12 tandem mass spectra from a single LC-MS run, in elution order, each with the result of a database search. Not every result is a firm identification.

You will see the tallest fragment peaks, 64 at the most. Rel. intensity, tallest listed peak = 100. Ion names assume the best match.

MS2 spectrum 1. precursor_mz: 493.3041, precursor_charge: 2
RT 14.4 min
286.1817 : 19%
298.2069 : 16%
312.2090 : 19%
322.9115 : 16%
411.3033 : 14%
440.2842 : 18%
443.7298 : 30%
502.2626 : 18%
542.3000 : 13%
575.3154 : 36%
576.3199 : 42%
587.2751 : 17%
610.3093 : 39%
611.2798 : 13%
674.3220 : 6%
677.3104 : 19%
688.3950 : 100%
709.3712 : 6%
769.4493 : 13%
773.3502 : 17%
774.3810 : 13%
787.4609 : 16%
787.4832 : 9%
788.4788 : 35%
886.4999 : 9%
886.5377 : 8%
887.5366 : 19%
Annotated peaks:
575.3154  y5
688.3950  y6
787.4609  y7
886.5377  y8
298.2069  b3
411.3033  b4
769.4493  y7-18
Best match: VVVLAGK(+57.02)DK (low) or VVVLAGKDK(+57.02) (very low)

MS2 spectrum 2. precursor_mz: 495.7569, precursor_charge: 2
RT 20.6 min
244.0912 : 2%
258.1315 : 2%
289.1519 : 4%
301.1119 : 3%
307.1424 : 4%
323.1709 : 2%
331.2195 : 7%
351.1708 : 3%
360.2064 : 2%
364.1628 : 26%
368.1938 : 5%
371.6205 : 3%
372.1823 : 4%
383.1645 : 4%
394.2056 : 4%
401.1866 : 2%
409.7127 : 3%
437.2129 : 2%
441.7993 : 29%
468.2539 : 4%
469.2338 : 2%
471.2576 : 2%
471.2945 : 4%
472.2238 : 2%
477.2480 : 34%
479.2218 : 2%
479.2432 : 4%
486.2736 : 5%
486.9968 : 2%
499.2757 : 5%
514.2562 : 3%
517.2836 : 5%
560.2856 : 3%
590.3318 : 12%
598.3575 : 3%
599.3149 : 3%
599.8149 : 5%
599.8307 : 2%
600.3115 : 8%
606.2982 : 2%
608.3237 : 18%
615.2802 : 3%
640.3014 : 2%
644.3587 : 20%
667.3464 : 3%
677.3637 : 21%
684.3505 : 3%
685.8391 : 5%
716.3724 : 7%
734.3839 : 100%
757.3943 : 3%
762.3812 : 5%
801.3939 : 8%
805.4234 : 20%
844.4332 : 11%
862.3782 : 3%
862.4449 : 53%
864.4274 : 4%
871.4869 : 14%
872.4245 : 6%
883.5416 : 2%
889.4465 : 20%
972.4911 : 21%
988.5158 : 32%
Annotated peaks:
307.1424  y2
364.1628  y3
477.2480  y4
590.3318  y5
677.3637  y6
734.3839  y7
805.4234  y8
862.4449  y9
514.2562  b7
716.3724  y7-18
394.2056  y8-18^2
844.4332  y9-18
383.1645  b6-18
Best match: GAGAGSLIGC(+57.02)K (high)
PTMs: carbamidomethylation on C10; Precursor error: +2.9 ppm; Order taken from the database: G1-A2, C10-K11

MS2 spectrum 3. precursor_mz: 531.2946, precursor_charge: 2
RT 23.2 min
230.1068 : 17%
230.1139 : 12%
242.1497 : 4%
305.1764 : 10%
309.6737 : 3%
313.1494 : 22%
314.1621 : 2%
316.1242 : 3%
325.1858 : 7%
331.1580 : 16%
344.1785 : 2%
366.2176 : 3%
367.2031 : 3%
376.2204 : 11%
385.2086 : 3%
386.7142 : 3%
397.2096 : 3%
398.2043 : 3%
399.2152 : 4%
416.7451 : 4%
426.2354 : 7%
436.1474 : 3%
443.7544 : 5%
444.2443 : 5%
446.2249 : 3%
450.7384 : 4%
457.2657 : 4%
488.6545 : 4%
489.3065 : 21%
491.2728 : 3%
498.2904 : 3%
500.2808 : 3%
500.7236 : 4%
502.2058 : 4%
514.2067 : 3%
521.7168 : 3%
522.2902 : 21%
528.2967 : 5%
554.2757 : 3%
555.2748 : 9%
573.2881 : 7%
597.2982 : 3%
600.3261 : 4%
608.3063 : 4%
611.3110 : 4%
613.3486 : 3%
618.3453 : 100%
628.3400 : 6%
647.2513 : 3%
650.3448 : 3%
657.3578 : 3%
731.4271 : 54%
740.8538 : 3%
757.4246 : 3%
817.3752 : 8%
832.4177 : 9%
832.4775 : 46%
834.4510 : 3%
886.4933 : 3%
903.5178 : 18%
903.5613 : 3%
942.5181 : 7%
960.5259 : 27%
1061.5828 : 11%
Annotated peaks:
305.1764  y3
376.2204  y4
489.3065  y5
618.3453  y6
309.6737  y6^2
731.4271  y7
366.2176  y7^2
832.4775  y8
416.7451  y8^2
903.5178  y9
960.5259  y10
230.1139  b3
331.1580  b4
444.2443  b5
573.2881  b6
600.3261  y6-18
886.4933  y9-17
443.7544  y9-17^2
942.5181  y10-18
313.1494  b4-18
426.2354  b5-18
555.2748  b6-18
522.2902  parent-18^2
1061.5828  parent
344.1785  TIE internal
385.2086  EIAA internal
457.2657  TIEI internal
Best match: TGATIEIAASK (high)
PTMs: none; Precursor error: -1.7 ppm; Order taken from the database: A9-K11

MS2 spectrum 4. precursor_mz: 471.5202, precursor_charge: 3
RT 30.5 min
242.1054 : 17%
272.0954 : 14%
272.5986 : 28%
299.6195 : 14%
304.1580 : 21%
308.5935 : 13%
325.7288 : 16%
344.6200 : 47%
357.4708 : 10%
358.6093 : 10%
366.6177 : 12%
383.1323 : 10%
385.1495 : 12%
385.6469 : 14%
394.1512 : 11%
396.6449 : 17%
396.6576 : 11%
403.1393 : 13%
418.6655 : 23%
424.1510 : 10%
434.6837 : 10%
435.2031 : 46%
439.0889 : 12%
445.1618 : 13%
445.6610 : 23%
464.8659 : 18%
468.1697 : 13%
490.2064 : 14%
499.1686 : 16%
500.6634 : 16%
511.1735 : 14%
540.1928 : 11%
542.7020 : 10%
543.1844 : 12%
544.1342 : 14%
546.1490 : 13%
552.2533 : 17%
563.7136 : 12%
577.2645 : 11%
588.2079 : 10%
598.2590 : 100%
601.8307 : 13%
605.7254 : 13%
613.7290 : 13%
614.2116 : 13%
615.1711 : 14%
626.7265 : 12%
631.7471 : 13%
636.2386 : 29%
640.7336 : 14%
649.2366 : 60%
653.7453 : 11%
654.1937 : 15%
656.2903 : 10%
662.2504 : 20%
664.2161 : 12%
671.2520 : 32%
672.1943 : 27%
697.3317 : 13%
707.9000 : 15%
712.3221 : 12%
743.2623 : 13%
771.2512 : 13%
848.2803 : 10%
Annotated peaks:
304.1580  y2
435.2031  y3
598.2590  y4
697.3317  y5
671.2520  y11^2
615.1711  b6
626.7265  y10-18^2
662.2504  y11-18^2
424.1510  YME internal
Best match: AAFGDDTVYMER with a calcium ion in place of two protons (+37.947 Da) (unlocalised) (fairly high)

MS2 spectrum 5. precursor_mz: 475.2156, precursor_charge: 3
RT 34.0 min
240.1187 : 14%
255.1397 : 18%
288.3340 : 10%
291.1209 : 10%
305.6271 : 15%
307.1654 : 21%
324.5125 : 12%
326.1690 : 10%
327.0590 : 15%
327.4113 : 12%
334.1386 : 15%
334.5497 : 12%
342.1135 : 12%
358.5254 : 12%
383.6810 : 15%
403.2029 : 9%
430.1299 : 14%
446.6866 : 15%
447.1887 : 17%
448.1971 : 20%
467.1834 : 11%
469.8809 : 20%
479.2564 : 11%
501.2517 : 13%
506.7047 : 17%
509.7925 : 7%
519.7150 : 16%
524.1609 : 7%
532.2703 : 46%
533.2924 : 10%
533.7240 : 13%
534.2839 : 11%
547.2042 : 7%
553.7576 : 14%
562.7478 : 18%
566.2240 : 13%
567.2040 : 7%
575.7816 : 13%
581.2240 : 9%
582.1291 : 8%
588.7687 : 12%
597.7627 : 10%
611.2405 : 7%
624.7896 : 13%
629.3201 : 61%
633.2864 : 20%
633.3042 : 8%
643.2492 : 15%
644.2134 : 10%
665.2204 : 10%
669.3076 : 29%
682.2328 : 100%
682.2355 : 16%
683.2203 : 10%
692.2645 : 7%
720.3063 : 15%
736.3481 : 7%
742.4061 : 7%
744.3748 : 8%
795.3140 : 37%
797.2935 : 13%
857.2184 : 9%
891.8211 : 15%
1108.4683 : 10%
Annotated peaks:
532.2703  y4
629.3201  y5
742.4061  y6
448.1971  y7^2
597.7627  y10^2
633.2864  y11^2
682.2355  b7
795.3140  b8
588.7687  y10-18^2
326.1690  PEV internal
Best match: SAAALDDLPEVER with a calcium ion in place of two protons (+37.947 Da) (unlocalised) (fairly high)

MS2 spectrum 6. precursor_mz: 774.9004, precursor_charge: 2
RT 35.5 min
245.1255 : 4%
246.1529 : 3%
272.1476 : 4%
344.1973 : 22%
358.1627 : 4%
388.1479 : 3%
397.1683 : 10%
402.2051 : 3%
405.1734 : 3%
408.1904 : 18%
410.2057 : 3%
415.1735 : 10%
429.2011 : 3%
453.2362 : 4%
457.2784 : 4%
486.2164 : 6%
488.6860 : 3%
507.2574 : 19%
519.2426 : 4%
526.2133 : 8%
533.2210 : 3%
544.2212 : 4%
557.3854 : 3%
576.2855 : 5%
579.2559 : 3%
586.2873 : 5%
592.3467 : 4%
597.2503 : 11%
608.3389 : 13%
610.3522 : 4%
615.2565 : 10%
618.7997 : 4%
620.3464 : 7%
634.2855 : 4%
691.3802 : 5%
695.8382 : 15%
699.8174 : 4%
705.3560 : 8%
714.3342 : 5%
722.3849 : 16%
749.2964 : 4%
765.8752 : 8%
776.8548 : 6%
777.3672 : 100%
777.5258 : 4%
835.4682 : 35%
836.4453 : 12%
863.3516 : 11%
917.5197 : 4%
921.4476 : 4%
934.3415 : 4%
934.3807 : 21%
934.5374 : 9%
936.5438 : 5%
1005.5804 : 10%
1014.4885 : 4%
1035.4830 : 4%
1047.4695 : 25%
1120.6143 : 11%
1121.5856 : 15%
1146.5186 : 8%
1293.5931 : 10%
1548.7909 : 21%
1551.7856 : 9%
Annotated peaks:
608.3389  y5
722.3849  y6
835.4682  y7
934.5374  y8
1005.5804  y9
1120.6143  y10
429.2011  b4
544.2212  b5
615.2565  b6
714.3342  b7
705.3560  y6-17
917.5197  y8-17
526.2133  b5-18
597.2503  b6-18
1548.7909  parent
Best match: Q(+0.98)VAEDAVLNANYIK (fairly high)
PTMs: deamidation on Q1; Precursor error: +2.0 ppm; Order taken from the database: Q1-E4, A10-K14

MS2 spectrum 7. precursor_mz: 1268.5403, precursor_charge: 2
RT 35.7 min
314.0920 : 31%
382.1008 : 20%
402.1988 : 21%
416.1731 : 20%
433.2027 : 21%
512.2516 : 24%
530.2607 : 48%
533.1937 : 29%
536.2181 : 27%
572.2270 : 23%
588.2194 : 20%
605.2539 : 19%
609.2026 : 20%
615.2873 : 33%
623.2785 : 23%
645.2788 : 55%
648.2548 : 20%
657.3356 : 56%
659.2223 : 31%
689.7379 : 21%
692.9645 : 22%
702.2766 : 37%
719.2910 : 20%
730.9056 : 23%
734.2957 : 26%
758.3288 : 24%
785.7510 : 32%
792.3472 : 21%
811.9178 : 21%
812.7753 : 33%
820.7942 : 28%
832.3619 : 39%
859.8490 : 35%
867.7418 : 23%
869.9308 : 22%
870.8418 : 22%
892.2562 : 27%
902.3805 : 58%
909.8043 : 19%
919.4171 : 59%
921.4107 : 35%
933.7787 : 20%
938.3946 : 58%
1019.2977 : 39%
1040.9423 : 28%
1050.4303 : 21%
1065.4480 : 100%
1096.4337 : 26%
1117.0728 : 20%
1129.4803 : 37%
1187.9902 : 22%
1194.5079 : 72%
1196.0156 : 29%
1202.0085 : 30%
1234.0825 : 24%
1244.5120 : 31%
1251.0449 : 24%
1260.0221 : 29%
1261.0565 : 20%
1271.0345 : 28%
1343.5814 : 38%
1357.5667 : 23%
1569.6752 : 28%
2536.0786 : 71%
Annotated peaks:
433.2027  y4
605.2539  y6
719.2910  y7
919.4171  y9
1343.5814  y13
402.1988  b4
530.2607  b5
645.2788  b6
1065.4480  b9
416.1731  y4-17
588.2194  y6-17
702.2766  y7-17
902.3805  y9-17
512.2516  b5-18
1260.0221  parent-17^2
2536.0786  parent
Best match: INSSQDYEQQYGGFSINGDTANQ (fairly high)
PTMs: none; Precursor error: -4.9 ppm; Order taken from the database: I1-S4, Y7-Q9, Y11-F14, S15-I16, G18-D19, T20-Q23

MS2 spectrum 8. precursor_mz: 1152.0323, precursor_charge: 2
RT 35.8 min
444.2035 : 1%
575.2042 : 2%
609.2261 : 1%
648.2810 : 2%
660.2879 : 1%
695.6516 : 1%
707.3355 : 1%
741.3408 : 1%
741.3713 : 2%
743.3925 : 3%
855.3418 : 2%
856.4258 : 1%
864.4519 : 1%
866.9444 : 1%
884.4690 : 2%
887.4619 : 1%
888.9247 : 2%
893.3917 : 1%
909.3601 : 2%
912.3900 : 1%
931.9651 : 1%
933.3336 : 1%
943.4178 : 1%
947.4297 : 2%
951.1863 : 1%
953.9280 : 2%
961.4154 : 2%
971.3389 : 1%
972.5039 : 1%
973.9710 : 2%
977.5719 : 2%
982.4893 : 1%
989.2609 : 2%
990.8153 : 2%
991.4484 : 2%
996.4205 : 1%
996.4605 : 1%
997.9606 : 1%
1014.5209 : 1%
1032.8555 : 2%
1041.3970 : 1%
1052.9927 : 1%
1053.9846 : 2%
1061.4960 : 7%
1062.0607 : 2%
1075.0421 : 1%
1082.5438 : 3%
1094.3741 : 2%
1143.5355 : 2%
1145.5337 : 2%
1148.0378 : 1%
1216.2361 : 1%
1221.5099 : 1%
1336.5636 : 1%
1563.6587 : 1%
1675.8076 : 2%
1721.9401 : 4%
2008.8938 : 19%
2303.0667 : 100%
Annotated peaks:
996.4205  y8
1221.5099  y10
1675.8076  y14
444.2035  b4
741.3713  b7
1082.5438  b10
2008.8938  b18
1061.4960  b19^2
996.4605  b18-17^2
1052.9927  b19-17^2
1143.5355  parent-17^2
2303.0667  parent
Best match: AEKDPSILNNPQNEEEEALY (fairly high)
PTMs: none; Precursor error: -4.4 ppm; Order taken from the database: A1-D4, P5-S6, L8-N10, P11-Q12, N13-A18

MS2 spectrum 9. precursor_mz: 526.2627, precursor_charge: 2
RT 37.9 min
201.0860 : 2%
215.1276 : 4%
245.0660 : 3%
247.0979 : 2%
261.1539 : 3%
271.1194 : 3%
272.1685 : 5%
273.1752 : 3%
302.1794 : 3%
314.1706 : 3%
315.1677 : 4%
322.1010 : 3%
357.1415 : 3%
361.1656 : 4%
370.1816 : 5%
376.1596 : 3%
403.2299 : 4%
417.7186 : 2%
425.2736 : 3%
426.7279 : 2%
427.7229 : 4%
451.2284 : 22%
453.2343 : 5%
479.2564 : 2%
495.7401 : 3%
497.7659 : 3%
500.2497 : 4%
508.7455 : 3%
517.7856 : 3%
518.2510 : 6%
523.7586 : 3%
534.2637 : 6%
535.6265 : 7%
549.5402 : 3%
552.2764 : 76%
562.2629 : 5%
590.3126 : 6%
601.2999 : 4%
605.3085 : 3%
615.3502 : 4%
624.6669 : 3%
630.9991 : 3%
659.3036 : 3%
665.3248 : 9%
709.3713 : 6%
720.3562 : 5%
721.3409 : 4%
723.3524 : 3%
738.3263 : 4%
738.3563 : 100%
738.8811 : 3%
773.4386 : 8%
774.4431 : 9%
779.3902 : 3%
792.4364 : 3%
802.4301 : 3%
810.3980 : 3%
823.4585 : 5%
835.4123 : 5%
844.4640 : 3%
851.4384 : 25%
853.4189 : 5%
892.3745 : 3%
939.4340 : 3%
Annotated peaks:
451.2284  y3
552.2764  y4
738.3563  y5
851.4384  y6
201.0860  b2
314.1706  b3
500.2497  b4
601.2999  b5
534.2637  y4-18
361.1656  y5-17^2
Best match: AELWTFER (fairly high)
PTMs: none; Precursor error: -2.5 ppm; Order taken from the database: A1-E2, F6-R8

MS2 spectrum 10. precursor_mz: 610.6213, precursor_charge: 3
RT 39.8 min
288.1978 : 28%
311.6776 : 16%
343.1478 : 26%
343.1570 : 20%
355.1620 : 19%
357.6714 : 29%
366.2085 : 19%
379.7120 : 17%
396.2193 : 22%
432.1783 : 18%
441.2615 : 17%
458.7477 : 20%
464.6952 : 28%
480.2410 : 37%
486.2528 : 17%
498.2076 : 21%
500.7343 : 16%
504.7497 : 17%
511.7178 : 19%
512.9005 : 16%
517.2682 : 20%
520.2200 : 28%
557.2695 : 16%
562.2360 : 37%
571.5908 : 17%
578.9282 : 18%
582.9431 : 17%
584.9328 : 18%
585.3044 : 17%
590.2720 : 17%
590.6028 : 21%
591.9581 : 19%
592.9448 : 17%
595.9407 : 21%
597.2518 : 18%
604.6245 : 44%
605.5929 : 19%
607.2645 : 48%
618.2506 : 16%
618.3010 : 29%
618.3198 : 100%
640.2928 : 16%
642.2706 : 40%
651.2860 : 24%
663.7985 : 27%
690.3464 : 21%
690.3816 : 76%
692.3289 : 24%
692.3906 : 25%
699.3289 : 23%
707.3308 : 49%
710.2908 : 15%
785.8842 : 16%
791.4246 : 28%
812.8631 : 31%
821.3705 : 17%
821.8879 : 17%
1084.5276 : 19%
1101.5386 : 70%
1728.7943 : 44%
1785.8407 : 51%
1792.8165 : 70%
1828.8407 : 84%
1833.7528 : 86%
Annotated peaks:
480.2410  y4
690.3816  y6
791.4246  y7
396.2193  y7^2
785.8842  y14^2
486.2528  b5
663.7985  y12-18^2
355.1620  b4-18
Best match: GSDLLSEQGQTPLFDAK and an aluminium ion in place of three protons (+23.958 Da), position not fixed by the fragments (low)

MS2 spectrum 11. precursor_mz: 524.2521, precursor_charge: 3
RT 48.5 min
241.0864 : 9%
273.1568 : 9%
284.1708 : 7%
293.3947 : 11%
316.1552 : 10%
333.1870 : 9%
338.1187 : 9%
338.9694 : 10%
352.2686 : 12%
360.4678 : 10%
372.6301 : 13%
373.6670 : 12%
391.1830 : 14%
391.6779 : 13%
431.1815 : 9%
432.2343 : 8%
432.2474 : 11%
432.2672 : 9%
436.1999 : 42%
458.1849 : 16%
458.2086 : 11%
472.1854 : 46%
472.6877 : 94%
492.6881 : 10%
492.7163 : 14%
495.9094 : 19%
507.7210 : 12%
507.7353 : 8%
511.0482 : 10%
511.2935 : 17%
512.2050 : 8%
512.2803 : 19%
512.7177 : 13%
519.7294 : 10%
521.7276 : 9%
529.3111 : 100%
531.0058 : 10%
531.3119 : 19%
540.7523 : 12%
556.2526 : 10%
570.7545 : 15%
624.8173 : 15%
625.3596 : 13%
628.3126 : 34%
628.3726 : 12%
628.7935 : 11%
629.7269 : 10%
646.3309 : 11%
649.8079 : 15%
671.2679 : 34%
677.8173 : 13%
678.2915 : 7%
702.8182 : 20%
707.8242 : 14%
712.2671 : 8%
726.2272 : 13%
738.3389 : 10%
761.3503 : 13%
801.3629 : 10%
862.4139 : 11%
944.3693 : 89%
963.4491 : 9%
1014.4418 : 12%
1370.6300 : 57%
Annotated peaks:
333.1870  y3
432.2672  y4
529.3111  y5
628.3726  y6
391.1830  y7^2
628.3126  y11^2
1370.6300  y12
316.1552  b3
431.1815  b4
511.2935  y5-18
512.2803  y5-17
862.4139  y8-18
Best match: SIDDLFVDVPVSAR plus a calcium ion in place of two protons (+37.947 Da), site not determined (fairly high)

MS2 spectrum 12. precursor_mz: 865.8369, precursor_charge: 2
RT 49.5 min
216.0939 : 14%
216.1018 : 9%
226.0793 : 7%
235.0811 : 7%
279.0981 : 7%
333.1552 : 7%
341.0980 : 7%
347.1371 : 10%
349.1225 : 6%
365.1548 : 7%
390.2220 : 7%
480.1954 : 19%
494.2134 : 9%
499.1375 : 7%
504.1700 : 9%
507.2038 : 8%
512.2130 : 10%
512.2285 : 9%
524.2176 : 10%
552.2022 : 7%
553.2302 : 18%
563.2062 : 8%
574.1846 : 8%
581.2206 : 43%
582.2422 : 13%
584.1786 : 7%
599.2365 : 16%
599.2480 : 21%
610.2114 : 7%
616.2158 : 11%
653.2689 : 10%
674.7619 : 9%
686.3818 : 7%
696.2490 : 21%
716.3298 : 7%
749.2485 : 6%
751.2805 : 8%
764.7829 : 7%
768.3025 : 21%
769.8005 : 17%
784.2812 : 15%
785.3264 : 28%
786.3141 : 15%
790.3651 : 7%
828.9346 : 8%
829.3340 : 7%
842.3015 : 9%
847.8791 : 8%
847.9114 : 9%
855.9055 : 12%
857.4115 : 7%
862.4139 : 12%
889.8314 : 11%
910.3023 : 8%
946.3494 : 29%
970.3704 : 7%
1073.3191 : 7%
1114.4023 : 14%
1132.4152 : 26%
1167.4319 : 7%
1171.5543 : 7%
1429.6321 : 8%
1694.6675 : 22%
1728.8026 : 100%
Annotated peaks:
365.1548  y3
512.2130  y4
599.2480  y5
785.3264  y6
581.2206  b5
696.2490  b6
946.3494  b8
1132.4152  b9
216.1018  y2-18
347.1371  y3-18
494.2134  y4-18
768.3025  y6-17
563.2062  b5-18
1114.4023  b9-18
524.2176  SYWS internal
Best match: SSQDYDSYWSFMNT (fairly high)
PTMs: none; Precursor error: +1.5 ppm; Order taken from the database: S1-Y5, S7-Y8, M12-T14

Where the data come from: The sample under study is from Caulobacter vibrioides NA1000. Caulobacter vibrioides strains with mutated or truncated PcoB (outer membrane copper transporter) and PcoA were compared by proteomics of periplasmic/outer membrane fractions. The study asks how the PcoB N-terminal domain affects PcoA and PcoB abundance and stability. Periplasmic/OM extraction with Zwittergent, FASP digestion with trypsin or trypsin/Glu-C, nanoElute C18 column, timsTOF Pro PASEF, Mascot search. Recorded for this sample: strain: NA1000; medium: PYE. The protein sample was treated with trypsin for digestion. Spectrometer: timsTOF Pro.